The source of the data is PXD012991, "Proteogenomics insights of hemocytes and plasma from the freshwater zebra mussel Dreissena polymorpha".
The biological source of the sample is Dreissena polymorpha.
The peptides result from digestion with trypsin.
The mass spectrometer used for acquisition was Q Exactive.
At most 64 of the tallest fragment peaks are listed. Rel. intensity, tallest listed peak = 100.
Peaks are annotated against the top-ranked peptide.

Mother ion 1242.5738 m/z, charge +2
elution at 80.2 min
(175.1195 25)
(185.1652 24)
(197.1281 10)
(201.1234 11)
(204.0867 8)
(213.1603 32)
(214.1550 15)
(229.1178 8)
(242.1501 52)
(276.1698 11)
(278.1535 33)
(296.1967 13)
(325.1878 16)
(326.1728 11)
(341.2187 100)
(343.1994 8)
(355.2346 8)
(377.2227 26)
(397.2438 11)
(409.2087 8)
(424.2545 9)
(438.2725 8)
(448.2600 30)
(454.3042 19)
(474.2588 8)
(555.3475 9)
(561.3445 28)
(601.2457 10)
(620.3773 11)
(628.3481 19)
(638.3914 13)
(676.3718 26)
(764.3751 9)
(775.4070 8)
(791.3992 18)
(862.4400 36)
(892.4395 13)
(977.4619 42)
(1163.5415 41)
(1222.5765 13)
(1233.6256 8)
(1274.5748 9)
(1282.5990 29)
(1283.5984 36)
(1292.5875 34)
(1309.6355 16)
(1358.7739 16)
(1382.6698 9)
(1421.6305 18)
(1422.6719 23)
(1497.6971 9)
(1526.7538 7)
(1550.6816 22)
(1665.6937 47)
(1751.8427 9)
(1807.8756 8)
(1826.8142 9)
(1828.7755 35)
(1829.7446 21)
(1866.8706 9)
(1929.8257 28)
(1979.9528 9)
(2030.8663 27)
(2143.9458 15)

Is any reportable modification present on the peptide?
No modifications to list.

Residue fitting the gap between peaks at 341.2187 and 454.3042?
Here the gap is 113.0855, a match for leucine or isoleucine (L/I) with its residue mass of 113.0841.

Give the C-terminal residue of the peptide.
Lysine (K)

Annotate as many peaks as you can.
278.1535 [y2+] | 377.2227 [y3+] | 448.2600 [y4+] | 561.3445 [y5+] | 676.3718 [y6+] | 791.3992 [y7+] | 862.4400 [y8+] | 977.4619 [y9+] | 1163.5415 [y10+] | 1292.5875 [y11+] | 1421.6305 [y12+] | 1550.6816 [y13+] | 1665.6937 [y14+] | 1828.7755 [y15+] | 1929.8257 [y16+] | 2030.8663 [y17+] | 2143.9458 [y18+] | 213.1603 [b2+] | 341.2187 [b3+] | 454.3042 [b4+] | 555.3475 [b5+] | 1274.5748 [y11-H2O+] | 638.3914 [b6-H2O+] | 185.1652 [a2+] | 201.1234 [int. DL-CO] | 214.1550 [int. LQ-CO] | 229.1178 [int. DL] | 242.1501 [int. LQ] | 325.1878 [int. QLT-H2O] | 343.1994 [int. QLT] | 355.2346 [int. LQL]

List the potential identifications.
{"VLQLTTYDEEEWDADDLAVMK": "99%"}

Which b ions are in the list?
b2, b3, b4 and b5.

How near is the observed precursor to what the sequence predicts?
That is an error of -3.4 ppm, since the calculated m/z is 1242.5780.

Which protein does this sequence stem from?
Vinculin (DPMN_012852, A0A9D4N7T8), residues 226 to 246.